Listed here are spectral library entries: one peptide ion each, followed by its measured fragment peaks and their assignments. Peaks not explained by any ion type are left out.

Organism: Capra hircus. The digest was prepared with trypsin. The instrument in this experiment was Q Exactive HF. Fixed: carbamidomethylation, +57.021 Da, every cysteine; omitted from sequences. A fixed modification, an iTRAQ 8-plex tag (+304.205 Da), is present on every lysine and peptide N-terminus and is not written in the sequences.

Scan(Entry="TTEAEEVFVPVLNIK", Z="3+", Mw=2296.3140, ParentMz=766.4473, x=[102.055, 169.134, 197.128, 200.140, 201.087, 201.124, 211.108, 213.160, 219.150, 228.134, 229.118, 231.097, 241.082, 247.145, 259.092, 305.208, 310.213, 312.117, 327.202, 330.128, 396.262, 406.256, 424.256, 451.314, 489.293, 494.327, 507.303, 564.399, 608.355, 618.334, 636.346, 661.418, 678.441, 707.384, 774.508, 791.525, 808.429, 818.418, 836.426, 890.591, 937.473, 947.451, 965.469, 970.616, 987.647, 1036.540, 1046.529, 1047.532, 1064.538, 1183.614, 1211.606, 1310.681], rel_int=[26, 37, 35, 3, 6, 1, 1, 1, 5, 6, 1, 1, 3, 2, 8, 9, 7, 1, 2, 4, 1, 10, 10, 43, 4, 5, 6, 14, 2, 3, 30, 3, 20, 28, 1, 17, 3, 2, 41, 3, 9, 4, 100, 3, 27, 5, 2, 2, 48, 3, 16, 3], assignment=["imm(E)", "internal-VP-CO", "internal-VP", "internal-LN-CO", "internal-EA", "internal-EV-CO", "internal-EV-H2O", "internal-VL", "internal-VF-CO", "internal-LN", "internal-EV", "internal-TE", "internal-EE-H2O", "internal-VF", "internal-EE", "whole tag", "internal-PVL", "internal-EAE-H2O", "internal-VLN", "internal-EAE", "y4²⁺", "b1", "internal-PVLN", "y1", "b2-H2O", "y6²⁺", "b2", "y2", "a3", "b3-H2O", "b3", "y3-NH3", "y3", "b4", "y4-NH3", "y4", "a5", "b5-H2O", "b5", "y5", "a6", "b6-H2O", "b6", "y6-NH3", "y6", "a7", "b7-H2O", "b7-H2O iso1", "b7", "a8", "b8", "b9"])
Chance of being right: 0.99

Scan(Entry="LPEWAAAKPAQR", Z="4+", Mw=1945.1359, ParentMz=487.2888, x=[101.071, 102.055, 158.096, 159.092, 175.119, 236.136, 286.153, 303.178, 374.216, 390.298, 418.293, 454.239, 471.268, 523.321, 523.824, 558.838, 616.392, 644.388, 646.418, 649.387, 813.480, 974.586], rel_int=[7, 20, 6, 100, 17, 4, 5, 3, 5, 12, 85, 15, 47, 13, 14, 10, 5, 19, 6, 4, 10, 3], assignment=["imm(Q)", "imm(E)", "y1-NH3", "imm(W)", "y1", "y4²⁺", "y2-NH3", "y2", "y3", "a1", "b1", "y4-NH3", "y4", "y7²⁺", "y7²⁺ iso1", "y8²⁺", "a3", "b3", "internal-AAAK", "precursor³⁺", "b10-H2O²⁺", "y6"])
Chance of being right: 0.99

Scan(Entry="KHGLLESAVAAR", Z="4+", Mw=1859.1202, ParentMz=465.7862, x=[102.055, 110.071, 112.087, 158.093, 175.119, 229.130, 292.193, 305.209, 311.200, 317.194, 348.892, 369.256, 416.262, 437.786, 487.305, 522.842, 574.326, 579.379, 685.369, 703.374], rel_int=[11, 100, 8, 12, 47, 9, 37, 24, 53, 23, 7, 84, 19, 15, 15, 10, 29, 9, 9, 20], assignment=["imm(E)", "imm(H)", "imm(R-NH3)", "y1-NH3", "y1", "y2-NH3", "b2³⁺", "whole tag", "b3³⁺", "y3", "b4³⁺", "b1²⁺", "y4", "b2²⁺", "y5", "b4²⁺", "y6", "b5²⁺", "y7-H2O", "y7"])
Chance of being right: 0.99

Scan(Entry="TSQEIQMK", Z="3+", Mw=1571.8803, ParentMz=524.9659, x=[101.071, 102.055, 104.053, 406.257, 451.316, 475.281, 493.289, 582.356, 593.350, 603.339, 621.347, 693.386, 710.414, 722.397, 733.364, 750.389, 863.476], rel_int=[43, 42, 14, 28, 62, 22, 24, 36, 13, 25, 61, 18, 11, 27, 4, 100, 11], assignment=["imm(Q)", "imm(E)", "imm(M)", "b1", "y1", "b2-H2O", "b2", "y2", "a3", "b3-H2O", "b3", "y3-NH3", "y3", "a4", "b4-NH3", "b4", "b5"])
Chance of being right: 0.95

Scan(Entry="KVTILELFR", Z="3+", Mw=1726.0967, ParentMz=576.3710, x=[112.088, 158.092, 175.120, 305.209, 369.256, 418.791, 435.271, 460.305, 525.857, 582.396, 677.393, 891.520, 990.598], rel_int=[29, 26, 98, 39, 100, 34, 31, 33, 25, 30, 27, 30, 51], assignment=["imm(R-NH3)", "y1-NH3", "y1", "whole tag", "b1²⁺", "b2²⁺", "y3", "b3-H2O²⁺", "b4²⁺", "b5²⁺", "y5", "y7", "y8"])
Chance of being right: 0.99